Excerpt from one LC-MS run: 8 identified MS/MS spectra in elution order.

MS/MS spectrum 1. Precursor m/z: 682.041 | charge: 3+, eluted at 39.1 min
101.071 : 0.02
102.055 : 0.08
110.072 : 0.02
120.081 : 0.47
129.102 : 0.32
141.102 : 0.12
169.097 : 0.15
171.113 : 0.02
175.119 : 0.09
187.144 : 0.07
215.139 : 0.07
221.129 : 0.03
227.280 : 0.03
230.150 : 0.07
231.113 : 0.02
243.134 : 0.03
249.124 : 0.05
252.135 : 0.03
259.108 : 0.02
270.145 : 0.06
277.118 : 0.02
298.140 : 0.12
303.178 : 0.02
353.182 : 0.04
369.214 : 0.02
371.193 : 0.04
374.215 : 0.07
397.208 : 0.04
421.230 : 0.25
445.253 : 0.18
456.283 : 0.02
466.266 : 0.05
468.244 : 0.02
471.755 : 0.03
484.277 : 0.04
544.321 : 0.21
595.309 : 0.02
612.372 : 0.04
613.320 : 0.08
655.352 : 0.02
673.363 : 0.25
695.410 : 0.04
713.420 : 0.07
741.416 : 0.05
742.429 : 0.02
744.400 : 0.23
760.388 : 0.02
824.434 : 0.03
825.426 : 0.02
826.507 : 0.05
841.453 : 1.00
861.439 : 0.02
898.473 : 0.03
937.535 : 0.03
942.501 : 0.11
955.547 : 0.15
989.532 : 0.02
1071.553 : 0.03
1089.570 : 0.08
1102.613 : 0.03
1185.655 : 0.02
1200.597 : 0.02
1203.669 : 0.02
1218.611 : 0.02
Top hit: LTKPATTLEFTPAEVAAQR [0.99]
Labelled peaks:
101.071 : 0.02 "immonium Q"
102.055 : 0.08 "immonium E"
110.072 : 0.02 "none"
120.081 : 0.47 "immonium F"
129.102 : 0.32 "none"
141.102 : 0.12 "internal PA-CO"
169.097 : 0.15 "internal PA"
171.113 : 0.02 "internal VA"
175.119 : 0.09 "y1"
187.144 : 0.07 "a2"
215.139 : 0.07 "b2"
221.129 : 0.03 "internal FT-CO"
227.280 : 0.03 "none"
230.150 : 0.07 "internal TK"
231.113 : 0.02 "internal FT-H2O"
243.134 : 0.03 "internal LE"
249.124 : 0.05 "internal FT"
252.135 : 0.03 "internal PAT-H2O"
259.108 : 0.02 "internal EF-H2O"
270.145 : 0.06 "internal PAT"
277.118 : 0.02 "internal EF"
298.140 : 0.12 "internal PAE"
303.178 : 0.02 "y2"
353.182 : 0.04 "none"
369.214 : 0.02 "none"
371.193 : 0.04 "internal PATT"
374.215 : 0.07 "y3"
397.208 : 0.04 "internal PAEV"
421.230 : 0.25 "y8 2+"
445.253 : 0.18 "y4"
456.283 : 0.02 "none"
466.266 : 0.05 "none"
468.244 : 0.02 "internal PAEVA"
471.755 : 0.03 "y9 2+"
484.277 : 0.04 "internal PATTL"
544.321 : 0.21 "y5"
595.309 : 0.02 "none"
612.372 : 0.04 "b6"
613.320 : 0.08 "internal PATTLE"
655.352 : 0.02 "y6-H2O"
673.363 : 0.25 "y6"
695.410 : 0.04 "b7-H2O"
713.420 : 0.07 "b7"
741.416 : 0.05 "none"
742.429 : 0.02 "none"
744.400 : 0.23 "y7"
760.388 : 0.02 "none"
824.434 : 0.03 "y8-NH3"
825.426 : 0.02 "none"
826.507 : 0.05 "b8"
841.453 : 1.00 "y8"
861.439 : 0.02 "none"
898.473 : 0.03 "none"
937.535 : 0.03 "b9-H2O"
942.501 : 0.11 "y9"
955.547 : 0.15 "b9"
989.532 : 0.02 "none"
1071.553 : 0.03 "y10-H2O"
1089.570 : 0.08 "y10"
1102.613 : 0.03 "b10"
1185.655 : 0.02 "b11-H2O"
1200.597 : 0.02 "y11-H2O"
1203.669 : 0.02 "b11"
1218.611 : 0.02 "y11"

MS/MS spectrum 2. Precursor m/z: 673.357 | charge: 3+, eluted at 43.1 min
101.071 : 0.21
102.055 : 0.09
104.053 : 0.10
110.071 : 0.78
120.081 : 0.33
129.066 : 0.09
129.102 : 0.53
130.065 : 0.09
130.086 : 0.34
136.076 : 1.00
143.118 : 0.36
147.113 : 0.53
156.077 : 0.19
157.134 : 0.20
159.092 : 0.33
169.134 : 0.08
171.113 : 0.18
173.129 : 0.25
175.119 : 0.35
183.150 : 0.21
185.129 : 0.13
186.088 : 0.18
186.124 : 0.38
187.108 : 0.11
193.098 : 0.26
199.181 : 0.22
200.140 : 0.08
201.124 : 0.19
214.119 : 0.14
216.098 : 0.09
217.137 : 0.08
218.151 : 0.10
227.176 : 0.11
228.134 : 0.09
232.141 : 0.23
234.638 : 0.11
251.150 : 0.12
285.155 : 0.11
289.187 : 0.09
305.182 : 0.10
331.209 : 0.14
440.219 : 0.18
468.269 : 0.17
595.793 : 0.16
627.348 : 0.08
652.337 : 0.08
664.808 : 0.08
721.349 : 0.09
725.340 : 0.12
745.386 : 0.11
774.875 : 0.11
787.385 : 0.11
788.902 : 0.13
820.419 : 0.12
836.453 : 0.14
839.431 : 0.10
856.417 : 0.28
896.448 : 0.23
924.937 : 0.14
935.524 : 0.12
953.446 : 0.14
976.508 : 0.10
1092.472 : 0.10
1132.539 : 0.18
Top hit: KENAALNDVQVEVNYAIK [0.85]; another sequence or form [0.15]
Labelled peaks:
101.071 : 0.21 "immonium Q"
102.055 : 0.09 "immonium E"
104.053 : 0.10 "none"
110.071 : 0.78 "none"
120.081 : 0.33 "none"
129.066 : 0.09 "none"
129.102 : 0.53 "y1-H2O"
130.065 : 0.09 "none"
130.086 : 0.34 "y1-NH3"
136.076 : 1.00 "immonium Y"
143.118 : 0.36 "none"
147.113 : 0.53 "y1"
156.077 : 0.19 "none"
157.134 : 0.20 "none"
159.092 : 0.33 "none"
169.134 : 0.08 "none"
171.113 : 0.18 "none"
173.129 : 0.25 "none"
175.119 : 0.35 "none"
183.150 : 0.21 "none"
185.129 : 0.13 "none"
186.088 : 0.18 "none"
186.124 : 0.38 "none"
187.108 : 0.11 "none"
193.098 : 0.26 "none"
199.181 : 0.22 "none"
200.140 : 0.08 "none"
201.124 : 0.19 "none"
214.119 : 0.14 "none"
216.098 : 0.09 "none"
217.137 : 0.08 "none"
218.151 : 0.10 "none"
227.176 : 0.11 "none"
228.134 : 0.09 "none"
232.141 : 0.23 "none"
234.638 : 0.11 "none"
251.150 : 0.12 "none"
285.155 : 0.11 "none"
289.187 : 0.09 "none"
305.182 : 0.10 "none"
331.209 : 0.14 "none"
440.219 : 0.18 "none"
468.269 : 0.17 "y8 2+"
595.793 : 0.16 "none"
627.348 : 0.08 "b6"
652.337 : 0.08 "none"
664.808 : 0.08 "none"
721.349 : 0.09 "none"
725.340 : 0.12 "none"
745.386 : 0.11 "none"
774.875 : 0.11 "none"
787.385 : 0.11 "none"
788.902 : 0.13 "none"
820.419 : 0.12 "none"
836.453 : 0.14 "y7"
839.431 : 0.10 "none"
856.417 : 0.28 "b8"
896.448 : 0.23 "none"
924.937 : 0.14 "none"
935.524 : 0.12 "y8"
953.446 : 0.14 "none"
976.508 : 0.10 "none"
1092.472 : 0.10 "none"
1132.539 : 0.18 "none"

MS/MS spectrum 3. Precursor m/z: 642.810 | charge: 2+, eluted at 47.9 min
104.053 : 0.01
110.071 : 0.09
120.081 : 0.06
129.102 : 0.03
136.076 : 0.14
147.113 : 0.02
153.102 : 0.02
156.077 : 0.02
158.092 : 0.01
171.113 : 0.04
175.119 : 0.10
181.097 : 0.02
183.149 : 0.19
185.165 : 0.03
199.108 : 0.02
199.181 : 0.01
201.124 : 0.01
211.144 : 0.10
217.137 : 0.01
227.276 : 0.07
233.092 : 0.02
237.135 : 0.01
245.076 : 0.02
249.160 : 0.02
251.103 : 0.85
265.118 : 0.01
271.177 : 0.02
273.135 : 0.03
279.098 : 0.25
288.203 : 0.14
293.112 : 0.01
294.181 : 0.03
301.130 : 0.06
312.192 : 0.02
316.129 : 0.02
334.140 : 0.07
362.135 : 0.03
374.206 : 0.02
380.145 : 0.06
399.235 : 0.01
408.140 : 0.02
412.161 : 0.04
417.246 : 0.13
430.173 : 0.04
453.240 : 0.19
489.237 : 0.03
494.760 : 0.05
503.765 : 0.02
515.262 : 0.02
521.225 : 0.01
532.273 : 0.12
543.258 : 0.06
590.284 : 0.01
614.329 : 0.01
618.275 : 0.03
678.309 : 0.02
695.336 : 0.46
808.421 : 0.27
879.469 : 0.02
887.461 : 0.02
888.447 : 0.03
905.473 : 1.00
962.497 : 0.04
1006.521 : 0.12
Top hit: DYTPLYDELR [0.99]
Labelled peaks:
104.053 : 0.01 "none"
110.071 : 0.09 "none"
120.081 : 0.06 "none"
129.102 : 0.03 "none"
136.076 : 0.14 "immonium Y"
147.113 : 0.02 "none"
153.102 : 0.02 "none"
156.077 : 0.02 "none"
158.092 : 0.01 "y1-NH3"
171.113 : 0.04 "internal TP-CO"
175.119 : 0.10 "y1"
181.097 : 0.02 "internal TP-H2O"
183.149 : 0.19 "internal PL-CO"
185.165 : 0.03 "none"
199.108 : 0.02 "internal TP"
199.181 : 0.01 "none"
201.124 : 0.01 "none"
211.144 : 0.10 "internal PL"
217.137 : 0.01 "none"
227.276 : 0.07 "none"
233.092 : 0.02 "none"
237.135 : 0.01 "none"
245.076 : 0.02 "internal DE"
249.160 : 0.02 "none"
251.103 : 0.85 "a2"
265.118 : 0.01 "internal YT"
271.177 : 0.02 "y2-NH3"
273.135 : 0.03 "none"
279.098 : 0.25 "b2"
288.203 : 0.14 "y2"
293.112 : 0.01 "none"
294.181 : 0.03 "internal TPL-H2O"
301.130 : 0.06 "none"
312.192 : 0.02 "internal TPL"
316.129 : 0.02 "none"
334.140 : 0.07 "none"
362.135 : 0.03 "b3-H2O"
374.206 : 0.02 "internal PLY"
380.145 : 0.06 "b3"
399.235 : 0.01 "y3-H2O"
408.140 : 0.02 "internal YDE"
412.161 : 0.04 "none"
417.246 : 0.13 "y3"
430.173 : 0.04 "none"
453.240 : 0.19 "y7 2+"
489.237 : 0.03 "internal PLYD"
494.760 : 0.05 "y8-H2O 2+"
503.765 : 0.02 "y8 2+"
515.262 : 0.02 "none"
521.225 : 0.01 "internal LYDE"
532.273 : 0.12 "y4"
543.258 : 0.06 "none"
590.284 : 0.01 "b5"
614.329 : 0.01 "none"
618.275 : 0.03 "internal PLYDE"
678.309 : 0.02 "y5-NH3"
695.336 : 0.46 "y5"
808.421 : 0.27 "y6"
879.469 : 0.02 "none"
887.461 : 0.02 "y7-H2O"
888.447 : 0.03 "y7-NH3"
905.473 : 1.00 "y7"
962.497 : 0.04 "none"
1006.521 : 0.12 "y8"

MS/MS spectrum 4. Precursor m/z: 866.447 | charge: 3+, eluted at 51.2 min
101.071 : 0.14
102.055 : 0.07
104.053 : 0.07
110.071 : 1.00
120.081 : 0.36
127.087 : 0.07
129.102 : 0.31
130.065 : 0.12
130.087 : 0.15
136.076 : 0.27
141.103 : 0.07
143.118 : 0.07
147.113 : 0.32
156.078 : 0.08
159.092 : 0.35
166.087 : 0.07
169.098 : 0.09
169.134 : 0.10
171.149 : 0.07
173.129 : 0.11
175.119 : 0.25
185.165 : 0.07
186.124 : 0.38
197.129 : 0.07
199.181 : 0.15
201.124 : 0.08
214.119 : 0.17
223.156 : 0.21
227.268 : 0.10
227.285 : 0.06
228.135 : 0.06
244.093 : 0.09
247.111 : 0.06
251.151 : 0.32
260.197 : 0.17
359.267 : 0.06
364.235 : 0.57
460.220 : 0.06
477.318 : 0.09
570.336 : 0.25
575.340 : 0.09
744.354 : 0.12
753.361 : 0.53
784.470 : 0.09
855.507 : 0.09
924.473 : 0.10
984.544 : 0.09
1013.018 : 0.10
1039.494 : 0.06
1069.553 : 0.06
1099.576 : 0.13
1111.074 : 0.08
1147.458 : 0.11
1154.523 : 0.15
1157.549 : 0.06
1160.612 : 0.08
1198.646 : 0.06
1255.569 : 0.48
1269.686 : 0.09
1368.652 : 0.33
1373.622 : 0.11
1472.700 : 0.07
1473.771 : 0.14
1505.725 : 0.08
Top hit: NVVM[Oxidation]ITAQNHGFAVDEATLPANLR [0.99]
Labelled peaks:
101.071 : 0.14 "immonium Q"
102.055 : 0.07 "immonium E"
104.053 : 0.07 "immonium M"
110.071 : 1.00 "immonium H"
120.081 : 0.36 "immonium F"
127.087 : 0.07 "none"
129.102 : 0.31 "none"
130.065 : 0.12 "none"
130.087 : 0.15 "none"
136.076 : 0.27 "none"
141.103 : 0.07 "none"
143.118 : 0.07 "none"
147.113 : 0.32 "none"
156.078 : 0.08 "none"
159.092 : 0.35 "none"
166.087 : 0.07 "none"
169.098 : 0.09 "none"
169.134 : 0.10 "none"
171.149 : 0.07 "none"
173.129 : 0.11 "none"
175.119 : 0.25 "y1"
185.165 : 0.07 "none"
186.124 : 0.38 "a2"
197.129 : 0.07 "none"
199.181 : 0.15 "none"
201.124 : 0.08 "none"
214.119 : 0.17 "b2"
223.156 : 0.21 "none"
227.268 : 0.10 "none"
227.285 : 0.06 "none"
228.135 : 0.06 "none"
244.093 : 0.09 "none"
247.111 : 0.06 "none"
251.151 : 0.32 "none"
260.197 : 0.17 "none"
359.267 : 0.06 "none"
364.235 : 0.57 "none"
460.220 : 0.06 "b4"
477.318 : 0.09 "none"
570.336 : 0.25 "y5"
575.340 : 0.09 "none"
744.354 : 0.12 "none"
753.361 : 0.53 "none"
784.470 : 0.09 "y7"
855.507 : 0.09 "y8"
924.473 : 0.10 "none"
984.544 : 0.09 "y9"
1013.018 : 0.10 "y19 2+"
1039.494 : 0.06 "none"
1069.553 : 0.06 "y20 2+"
1099.576 : 0.13 "y10"
1111.074 : 0.08 "none"
1147.458 : 0.11 "none"
1154.523 : 0.15 "none"
1157.549 : 0.06 "none"
1160.612 : 0.08 "none"
1198.646 : 0.06 "y11"
1255.569 : 0.48 "none"
1269.686 : 0.09 "y12"
1368.652 : 0.33 "none"
1373.622 : 0.11 "none"
1472.700 : 0.07 "none"
1473.771 : 0.14 "y14"
1505.725 : 0.08 "none"
Probable co-eluting peptide: IIHLTDDSFDTDVLK [z=2] - y1 147.113, y2 260.197, y3 359.267, b3 364.235, b4 477.318, y5 575.340, y8 924.473, y9 1039.494, y10 1154.523, b10 1157.549, y11 1255.569, y12 1368.652, b12 1373.622, b13 1472.700

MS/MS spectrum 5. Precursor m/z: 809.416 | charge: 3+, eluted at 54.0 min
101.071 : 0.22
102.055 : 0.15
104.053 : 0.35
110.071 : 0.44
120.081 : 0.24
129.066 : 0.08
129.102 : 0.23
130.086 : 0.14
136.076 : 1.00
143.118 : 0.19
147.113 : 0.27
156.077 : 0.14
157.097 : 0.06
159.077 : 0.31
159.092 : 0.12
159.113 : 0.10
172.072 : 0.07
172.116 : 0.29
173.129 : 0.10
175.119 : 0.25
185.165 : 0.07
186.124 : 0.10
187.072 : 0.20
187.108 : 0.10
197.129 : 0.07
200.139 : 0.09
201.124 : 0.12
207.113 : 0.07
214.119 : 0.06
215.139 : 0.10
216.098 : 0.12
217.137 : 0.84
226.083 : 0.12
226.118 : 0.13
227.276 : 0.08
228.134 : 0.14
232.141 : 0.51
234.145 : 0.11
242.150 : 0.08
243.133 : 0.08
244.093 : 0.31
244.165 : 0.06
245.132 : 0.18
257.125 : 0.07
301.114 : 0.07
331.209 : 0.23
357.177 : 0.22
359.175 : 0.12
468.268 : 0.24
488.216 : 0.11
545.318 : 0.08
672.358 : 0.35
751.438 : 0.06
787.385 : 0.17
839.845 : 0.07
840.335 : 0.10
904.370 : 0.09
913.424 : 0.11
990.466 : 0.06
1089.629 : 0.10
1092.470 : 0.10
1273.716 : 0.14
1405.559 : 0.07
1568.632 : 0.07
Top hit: NVNQAATQYYPSPQITVYLQK [0.90]
Labelled peaks:
101.071 : 0.22 "immonium Q"
102.055 : 0.15 "none"
104.053 : 0.35 "none"
110.071 : 0.44 "none"
120.081 : 0.24 "none"
129.066 : 0.08 "none"
129.102 : 0.23 "y1-H2O"
130.086 : 0.14 "y1-NH3"
136.076 : 1.00 "immonium Y"
143.118 : 0.19 "none"
147.113 : 0.27 "y1"
156.077 : 0.14 "none"
157.097 : 0.06 "none"
159.077 : 0.31 "none"
159.092 : 0.12 "none"
159.113 : 0.10 "none"
172.072 : 0.07 "none"
172.116 : 0.29 "none"
173.129 : 0.10 "none"
175.119 : 0.25 "none"
185.165 : 0.07 "none"
186.124 : 0.10 "a2"
187.072 : 0.20 "none"
187.108 : 0.10 "none"
197.129 : 0.07 "none"
200.139 : 0.09 "none"
201.124 : 0.12 "none"
207.113 : 0.07 "none"
214.119 : 0.06 "b2"
215.139 : 0.10 "none"
216.098 : 0.12 "none"
217.137 : 0.84 "none"
226.083 : 0.12 "none"
226.118 : 0.13 "none"
227.276 : 0.08 "none"
228.134 : 0.14 "none"
232.141 : 0.51 "none"
234.145 : 0.11 "none"
242.150 : 0.08 "none"
243.133 : 0.08 "none"
244.093 : 0.31 "none"
244.165 : 0.06 "none"
245.132 : 0.18 "none"
257.125 : 0.07 "none"
301.114 : 0.07 "none"
331.209 : 0.23 "none"
357.177 : 0.22 "none"
359.175 : 0.12 "none"
468.268 : 0.24 "none"
488.216 : 0.11 "none"
545.318 : 0.08 "y9 2+"
672.358 : 0.35 "none"
751.438 : 0.06 "y6"
787.385 : 0.17 "none"
839.845 : 0.07 "none"
840.335 : 0.10 "none"
904.370 : 0.09 "none"
913.424 : 0.11 "none"
990.466 : 0.06 "b9"
1089.629 : 0.10 "y9"
1092.470 : 0.10 "none"
1273.716 : 0.14 "y11"
1405.559 : 0.07 "none"
1568.632 : 0.07 "none"

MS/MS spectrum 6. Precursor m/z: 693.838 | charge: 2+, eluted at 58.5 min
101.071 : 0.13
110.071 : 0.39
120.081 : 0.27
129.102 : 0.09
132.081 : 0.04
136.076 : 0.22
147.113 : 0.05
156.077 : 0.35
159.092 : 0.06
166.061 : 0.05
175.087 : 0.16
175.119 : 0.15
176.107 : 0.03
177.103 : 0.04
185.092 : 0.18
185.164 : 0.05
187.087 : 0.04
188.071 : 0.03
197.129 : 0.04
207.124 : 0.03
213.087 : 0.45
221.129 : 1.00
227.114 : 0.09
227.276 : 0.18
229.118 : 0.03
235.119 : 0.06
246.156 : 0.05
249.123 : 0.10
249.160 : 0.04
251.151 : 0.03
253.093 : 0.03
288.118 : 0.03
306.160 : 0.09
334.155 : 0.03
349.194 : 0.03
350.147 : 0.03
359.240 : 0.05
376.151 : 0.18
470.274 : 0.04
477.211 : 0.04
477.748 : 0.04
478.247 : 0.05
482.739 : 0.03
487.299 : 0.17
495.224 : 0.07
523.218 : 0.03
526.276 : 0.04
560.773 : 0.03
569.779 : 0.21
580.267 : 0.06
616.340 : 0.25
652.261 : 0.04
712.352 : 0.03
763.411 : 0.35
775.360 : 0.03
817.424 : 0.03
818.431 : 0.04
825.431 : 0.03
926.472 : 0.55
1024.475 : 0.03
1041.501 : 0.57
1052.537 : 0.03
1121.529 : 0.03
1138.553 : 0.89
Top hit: TFPDYFEQLAR [0.99]
Labelled peaks:
101.071 : 0.13 "immonium Q"
110.071 : 0.39 "none"
120.081 : 0.27 "immonium F"
129.102 : 0.09 "none"
132.081 : 0.04 "none"
136.076 : 0.22 "immonium Y"
147.113 : 0.05 "none"
156.077 : 0.35 "none"
159.092 : 0.06 "none"
166.061 : 0.05 "none"
175.087 : 0.16 "none"
175.119 : 0.15 "y1"
176.107 : 0.03 "none"
177.103 : 0.04 "none"
185.092 : 0.18 "internal PD-CO"
185.164 : 0.05 "none"
187.087 : 0.04 "none"
188.071 : 0.03 "none"
197.129 : 0.04 "none"
207.124 : 0.03 "none"
213.087 : 0.45 "internal PD"
221.129 : 1.00 "a2"
227.114 : 0.09 "none"
227.276 : 0.18 "none"
229.118 : 0.03 "none"
235.119 : 0.06 "none"
246.156 : 0.05 "y2"
249.123 : 0.10 "b2"
249.160 : 0.04 "none"
251.151 : 0.03 "none"
253.093 : 0.03 "none"
288.118 : 0.03 "none"
306.160 : 0.09 "none"
334.155 : 0.03 "none"
349.194 : 0.03 "none"
350.147 : 0.03 "none"
359.240 : 0.05 "y3"
376.151 : 0.18 "internal PDY"
470.274 : 0.04 "y4-NH3"
477.211 : 0.04 "none"
477.748 : 0.04 "none"
478.247 : 0.05 "none"
482.739 : 0.03 "none"
487.299 : 0.17 "y4"
495.224 : 0.07 "none"
523.218 : 0.03 "internal FPDY"
526.276 : 0.04 "none"
560.773 : 0.03 "y9-H2O 2+"
569.779 : 0.21 "y9 2+"
580.267 : 0.06 "none"
616.340 : 0.25 "y5"
652.261 : 0.04 "internal PDYFE"
712.352 : 0.03 "none"
763.411 : 0.35 "y6"
775.360 : 0.03 "none"
817.424 : 0.03 "none"
818.431 : 0.04 "none"
825.431 : 0.03 "none"
926.472 : 0.55 "y7"
1024.475 : 0.03 "y8-NH3"
1041.501 : 0.57 "y8"
1052.537 : 0.03 "none"
1121.529 : 0.03 "y9-NH3"
1138.553 : 0.89 "y9"

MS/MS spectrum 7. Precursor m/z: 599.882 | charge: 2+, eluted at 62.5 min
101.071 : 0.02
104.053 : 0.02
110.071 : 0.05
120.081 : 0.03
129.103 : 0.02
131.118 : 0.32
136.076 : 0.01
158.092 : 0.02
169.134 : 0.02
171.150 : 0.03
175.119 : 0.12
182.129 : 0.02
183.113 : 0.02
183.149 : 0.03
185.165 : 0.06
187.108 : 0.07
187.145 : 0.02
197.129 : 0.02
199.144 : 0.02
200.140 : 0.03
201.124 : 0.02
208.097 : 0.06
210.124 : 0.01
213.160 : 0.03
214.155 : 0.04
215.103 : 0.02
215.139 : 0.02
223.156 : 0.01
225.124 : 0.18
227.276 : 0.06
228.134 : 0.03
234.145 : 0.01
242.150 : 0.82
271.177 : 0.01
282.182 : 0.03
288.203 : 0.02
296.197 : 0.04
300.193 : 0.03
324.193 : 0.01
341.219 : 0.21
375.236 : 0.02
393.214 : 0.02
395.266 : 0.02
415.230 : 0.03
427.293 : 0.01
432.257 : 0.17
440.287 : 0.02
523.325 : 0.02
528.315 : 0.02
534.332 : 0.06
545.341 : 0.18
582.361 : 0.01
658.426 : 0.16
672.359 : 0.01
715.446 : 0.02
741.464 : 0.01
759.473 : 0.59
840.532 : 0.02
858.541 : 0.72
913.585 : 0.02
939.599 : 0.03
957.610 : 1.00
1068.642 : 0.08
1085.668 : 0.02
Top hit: LQVVTLLGSLR [0.99]
Labelled peaks:
101.071 : 0.02 "immonium Q"
104.053 : 0.02 "none"
110.071 : 0.05 "none"
120.081 : 0.03 "none"
129.103 : 0.02 "none"
131.118 : 0.32 "none"
136.076 : 0.01 "none"
158.092 : 0.02 "y1-NH3"
169.134 : 0.02 "none"
171.150 : 0.03 "internal VV-CO"
175.119 : 0.12 "y1"
182.129 : 0.02 "none"
183.113 : 0.02 "internal VT-H2O"
183.149 : 0.03 "none"
185.165 : 0.06 "none"
187.108 : 0.07 "none"
187.145 : 0.02 "internal TL-CO"
197.129 : 0.02 "internal TL-H2O"
199.144 : 0.02 "internal VV"
200.140 : 0.03 "internal QV-CO"
201.124 : 0.02 "internal VT"
208.097 : 0.06 "none"
210.124 : 0.01 "none"
213.160 : 0.03 "none"
214.155 : 0.04 "a2"
215.103 : 0.02 "none"
215.139 : 0.02 "internal TL"
223.156 : 0.01 "none"
225.124 : 0.18 "b2-NH3"
227.276 : 0.06 "none"
228.134 : 0.03 "internal QV"
234.145 : 0.01 "none"
242.150 : 0.82 "b2"
271.177 : 0.01 "y2-NH3"
282.182 : 0.03 "internal VVT-H2O"
288.203 : 0.02 "y2"
296.197 : 0.04 "none"
300.193 : 0.03 "internal VVT"
324.193 : 0.01 "b3-NH3"
341.219 : 0.21 "b3"
375.236 : 0.02 "y3"
393.214 : 0.02 "none"
395.266 : 0.02 "none"
415.230 : 0.03 "y4-NH3"
427.293 : 0.01 "internal VTLL"
432.257 : 0.17 "y4"
440.287 : 0.02 "b4"
523.325 : 0.02 "b5-H2O"
528.315 : 0.02 "y5-NH3"
534.332 : 0.06 "y10-H2O 2+"
545.341 : 0.18 "y5"
582.361 : 0.01 "none"
658.426 : 0.16 "y6"
672.359 : 0.01 "none"
715.446 : 0.02 "none"
741.464 : 0.01 "y7-H2O"
759.473 : 0.59 "y7"
840.532 : 0.02 "y8-H2O"
858.541 : 0.72 "y8"
913.585 : 0.02 "none"
939.599 : 0.03 "y9-H2O"
957.610 : 1.00 "y9"
1068.642 : 0.08 "y10-NH3"
1085.668 : 0.02 "y10"

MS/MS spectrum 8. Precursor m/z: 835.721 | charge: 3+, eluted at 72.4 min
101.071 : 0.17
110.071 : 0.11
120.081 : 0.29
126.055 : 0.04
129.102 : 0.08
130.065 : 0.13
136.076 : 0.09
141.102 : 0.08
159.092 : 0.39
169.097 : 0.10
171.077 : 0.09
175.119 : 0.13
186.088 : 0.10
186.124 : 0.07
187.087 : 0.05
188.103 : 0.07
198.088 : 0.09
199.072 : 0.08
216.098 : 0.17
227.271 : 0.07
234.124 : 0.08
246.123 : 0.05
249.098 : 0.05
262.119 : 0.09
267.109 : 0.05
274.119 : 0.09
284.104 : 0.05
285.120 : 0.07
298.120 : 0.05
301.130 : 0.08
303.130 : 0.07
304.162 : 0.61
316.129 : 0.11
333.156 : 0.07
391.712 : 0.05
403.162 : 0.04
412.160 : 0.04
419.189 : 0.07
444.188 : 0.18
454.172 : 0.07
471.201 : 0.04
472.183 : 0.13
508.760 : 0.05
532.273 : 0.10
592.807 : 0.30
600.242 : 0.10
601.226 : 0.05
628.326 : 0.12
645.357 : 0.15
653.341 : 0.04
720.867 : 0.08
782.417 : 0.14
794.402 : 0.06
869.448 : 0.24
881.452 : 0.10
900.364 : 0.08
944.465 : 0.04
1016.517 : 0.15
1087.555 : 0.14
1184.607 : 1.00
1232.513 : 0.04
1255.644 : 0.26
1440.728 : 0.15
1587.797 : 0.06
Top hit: QSSWEWNFGQAPAFSHLLDER [0.90]
Labelled peaks:
101.071 : 0.17 "a1"
110.071 : 0.11 "immonium H"
120.081 : 0.29 "immonium F"
126.055 : 0.04 "none"
129.102 : 0.08 "none"
130.065 : 0.13 "none"
136.076 : 0.09 "none"
141.102 : 0.08 "internal AP-CO"
159.092 : 0.39 "immonium W"
169.097 : 0.10 "internal AP"
171.077 : 0.09 "none"
175.119 : 0.13 "y1"
186.088 : 0.10 "internal GQ"
186.124 : 0.07 "none"
187.087 : 0.05 "none"
188.103 : 0.07 "a2"
198.088 : 0.09 "b2-H2O"
199.072 : 0.08 "b2-NH3"
216.098 : 0.17 "b2"
227.271 : 0.07 "none"
234.124 : 0.08 "internal NF-CO"
246.123 : 0.05 "internal SW-CO"
249.098 : 0.05 "none"
262.119 : 0.09 "internal NF"
267.109 : 0.05 "none"
274.119 : 0.09 "internal SW"
284.104 : 0.05 "none"
285.120 : 0.07 "b3-H2O"
298.120 : 0.05 "internal WE-H2O"
301.130 : 0.08 "internal WN"
303.130 : 0.07 "b3"
304.162 : 0.61 "y2"
316.129 : 0.11 "internal WE"
333.156 : 0.07 "internal FGQ"
391.712 : 0.05 "y6 2+"
403.162 : 0.04 "internal SWE"
412.160 : 0.04 "none"
419.189 : 0.07 "y3"
444.188 : 0.18 "none"
454.172 : 0.07 "none"
471.201 : 0.04 "b4-H2O"
472.183 : 0.13 "b4-NH3"
508.760 : 0.05 "y8 2+"
532.273 : 0.10 "y4"
592.807 : 0.30 "y10 2+"
600.242 : 0.10 "b5-H2O"
601.226 : 0.05 "b5-NH3"
628.326 : 0.12 "y11 2+"
645.357 : 0.15 "y5"
653.341 : 0.04 "internal PAFSHL"
720.867 : 0.08 "y13 2+"
782.417 : 0.14 "y6"
794.402 : 0.06 "y14 2+"
869.448 : 0.24 "y7"
881.452 : 0.10 "none"
900.364 : 0.08 "b7-H2O"
944.465 : 0.04 "y16 2+"
1016.517 : 0.15 "y8"
1087.555 : 0.14 "y9"
1184.607 : 1.00 "y10"
1232.513 : 0.04 "b10-H2O"
1255.644 : 0.26 "y11"
1440.728 : 0.15 "y13"
1587.797 : 0.06 "y14"

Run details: enzyme=trypsin. Fragmentation technique: HCD.